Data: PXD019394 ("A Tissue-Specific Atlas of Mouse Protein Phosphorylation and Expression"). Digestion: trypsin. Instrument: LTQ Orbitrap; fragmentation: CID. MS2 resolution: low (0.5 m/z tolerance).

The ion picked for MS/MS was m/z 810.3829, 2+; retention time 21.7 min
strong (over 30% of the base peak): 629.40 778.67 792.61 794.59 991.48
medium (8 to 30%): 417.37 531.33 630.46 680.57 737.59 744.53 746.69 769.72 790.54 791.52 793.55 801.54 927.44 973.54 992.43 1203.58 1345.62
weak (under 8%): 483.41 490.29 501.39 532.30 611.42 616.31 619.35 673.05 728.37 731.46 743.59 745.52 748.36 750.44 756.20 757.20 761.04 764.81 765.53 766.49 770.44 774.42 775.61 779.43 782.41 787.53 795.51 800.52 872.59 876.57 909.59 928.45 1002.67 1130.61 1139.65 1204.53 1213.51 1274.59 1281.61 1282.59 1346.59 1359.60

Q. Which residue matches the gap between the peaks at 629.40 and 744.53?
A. The residue matching the gap of 115.13 is aspartate (D), residue mass 115.03.

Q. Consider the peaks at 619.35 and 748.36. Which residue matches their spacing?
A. It works out to 129.01, which fits glutamate (E) (residue mass 129.04).

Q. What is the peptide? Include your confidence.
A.
#1 M(ox)LGGDEEKDPDAAKK, confident

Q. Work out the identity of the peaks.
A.
  629.40 y6
  991.48 b9
  992.43 b9 iso1
  630.46 y6 iso1
  801.54 p-H2O^2
  973.54 b9-H2O
  744.53 y7
  417.37 y4
  1203.58 b11
  680.57 y13^2
  1345.62 b13
  611.42 y6-H2O
  748.36 b7
  1204.53 b11 iso1
  872.59 y8
  1130.61 y10
  1346.59 b13 iso1
  490.29 b5
  1274.59 b12
  619.35 b6
  876.57 b8
  501.39 y9^2

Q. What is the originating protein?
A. Complexin-1 (Cplx1, P63040), residues 19 to 33.

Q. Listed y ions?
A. y4, y6, y7, y8, y9, y10 and y13.

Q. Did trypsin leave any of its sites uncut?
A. 2 (after K8 and K14).